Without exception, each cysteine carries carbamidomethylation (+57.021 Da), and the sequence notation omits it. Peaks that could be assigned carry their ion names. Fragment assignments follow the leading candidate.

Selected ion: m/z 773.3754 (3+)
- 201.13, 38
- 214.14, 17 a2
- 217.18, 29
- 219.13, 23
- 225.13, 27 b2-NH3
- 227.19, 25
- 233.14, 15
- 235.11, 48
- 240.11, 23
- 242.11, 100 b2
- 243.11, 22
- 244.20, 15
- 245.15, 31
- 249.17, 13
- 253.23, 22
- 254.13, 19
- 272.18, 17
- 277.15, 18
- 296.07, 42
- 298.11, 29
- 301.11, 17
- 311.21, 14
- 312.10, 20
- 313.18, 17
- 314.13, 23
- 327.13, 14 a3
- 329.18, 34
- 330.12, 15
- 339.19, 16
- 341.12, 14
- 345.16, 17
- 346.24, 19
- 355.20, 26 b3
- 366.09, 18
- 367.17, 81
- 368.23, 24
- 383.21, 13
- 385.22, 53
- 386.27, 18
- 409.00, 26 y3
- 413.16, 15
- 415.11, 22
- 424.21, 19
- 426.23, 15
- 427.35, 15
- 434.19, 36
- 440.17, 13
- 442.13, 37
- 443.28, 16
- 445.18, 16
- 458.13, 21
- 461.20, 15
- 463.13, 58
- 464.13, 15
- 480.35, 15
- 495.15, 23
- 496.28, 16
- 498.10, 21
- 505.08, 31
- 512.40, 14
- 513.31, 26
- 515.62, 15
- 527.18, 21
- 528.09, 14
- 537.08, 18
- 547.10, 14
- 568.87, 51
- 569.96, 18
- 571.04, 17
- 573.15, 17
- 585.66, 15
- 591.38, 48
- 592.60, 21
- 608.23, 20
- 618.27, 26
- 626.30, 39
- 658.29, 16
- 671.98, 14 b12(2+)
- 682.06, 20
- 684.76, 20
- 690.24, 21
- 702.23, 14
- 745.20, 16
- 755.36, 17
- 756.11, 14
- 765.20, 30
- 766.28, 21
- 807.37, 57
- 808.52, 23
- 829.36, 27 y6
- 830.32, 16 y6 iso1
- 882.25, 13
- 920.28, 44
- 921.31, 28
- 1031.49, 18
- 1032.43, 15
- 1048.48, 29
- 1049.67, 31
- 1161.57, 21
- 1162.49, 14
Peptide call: LQILPHYFGTDGFFICSM[Oxidation]R (prob. 95%)
Chemical formula: C107H156N26O28S2
Calculated monoisotopic mass: 2317.1024 Da
Precursor error: +0.9 ppm
Bond coverage: 5 of 18
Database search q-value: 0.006
Source protein: Probable ribosomal RNA small subunit methyltransferase B (rsmB, P94464)
Organism: Bacillus subtilis
Neutral mass: 2317.104 Da

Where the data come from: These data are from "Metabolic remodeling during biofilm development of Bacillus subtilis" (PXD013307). The sample was prepared from Bacillus subtilis subsp. subtilis NCIB 3610 = ATCC 6051 = DSM 10. Proteins were subjected to digestion with trypsin. Method used for fragmentation: HCD. Fragments were measured at unit resolution, so match them within 0.5 m/z.